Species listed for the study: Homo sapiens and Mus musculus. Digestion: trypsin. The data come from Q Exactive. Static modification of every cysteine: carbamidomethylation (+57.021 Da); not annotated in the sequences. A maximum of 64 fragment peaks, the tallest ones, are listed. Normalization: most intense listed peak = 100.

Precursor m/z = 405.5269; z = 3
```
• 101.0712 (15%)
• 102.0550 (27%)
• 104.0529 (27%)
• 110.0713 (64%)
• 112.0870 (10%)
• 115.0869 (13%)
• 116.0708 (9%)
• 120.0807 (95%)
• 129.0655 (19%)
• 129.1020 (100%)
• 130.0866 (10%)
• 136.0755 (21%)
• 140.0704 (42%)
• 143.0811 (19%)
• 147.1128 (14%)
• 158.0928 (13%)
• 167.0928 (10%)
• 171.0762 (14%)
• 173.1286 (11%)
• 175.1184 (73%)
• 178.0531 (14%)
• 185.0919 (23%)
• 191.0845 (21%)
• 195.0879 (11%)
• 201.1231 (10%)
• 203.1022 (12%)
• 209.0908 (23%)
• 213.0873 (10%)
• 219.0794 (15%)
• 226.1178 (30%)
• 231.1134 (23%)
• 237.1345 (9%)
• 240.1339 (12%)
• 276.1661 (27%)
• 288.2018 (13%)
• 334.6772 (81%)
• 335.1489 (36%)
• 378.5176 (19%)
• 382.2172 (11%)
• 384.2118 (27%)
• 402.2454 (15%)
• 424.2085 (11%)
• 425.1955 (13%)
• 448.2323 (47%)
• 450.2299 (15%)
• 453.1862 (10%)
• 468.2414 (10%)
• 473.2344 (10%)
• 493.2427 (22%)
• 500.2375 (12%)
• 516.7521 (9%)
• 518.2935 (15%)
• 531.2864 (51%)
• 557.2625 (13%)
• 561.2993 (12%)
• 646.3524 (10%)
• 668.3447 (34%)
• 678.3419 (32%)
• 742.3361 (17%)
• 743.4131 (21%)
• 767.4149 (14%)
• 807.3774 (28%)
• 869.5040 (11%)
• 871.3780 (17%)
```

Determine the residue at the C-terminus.
Arginine (R).

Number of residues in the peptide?
Residue count: 9.

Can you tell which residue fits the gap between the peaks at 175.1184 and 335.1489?
Delta = 160.0305; match: cysteine (C) with carbamidomethylation (residue mass 160.0306).

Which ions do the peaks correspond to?
175.12 [y1+], 335.15 [y2+], 448.23 [y3+], 742.34 [y5+], 871.38 [y6+], 500.24 [y7++], 557.26 [y8++], 473.23 [b4+], 158.09 [y1-NH3+], 678.34 [y5-CH4SO+], 807.38 [y6-CH4SO+], 468.24 [y7-CH4SO++], 102.06 [immonium E], 104.05 [immonium M], 112.09 [immonium R-NH3], 120.08 [immonium F]

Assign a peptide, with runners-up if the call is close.
TNKEFM(ox)LCR, 99%

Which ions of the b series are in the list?
b4.

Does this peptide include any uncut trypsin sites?
Total missed: 1 (after K3).

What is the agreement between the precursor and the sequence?
m/z (calc) = 405.5267; error = +0.4 ppm.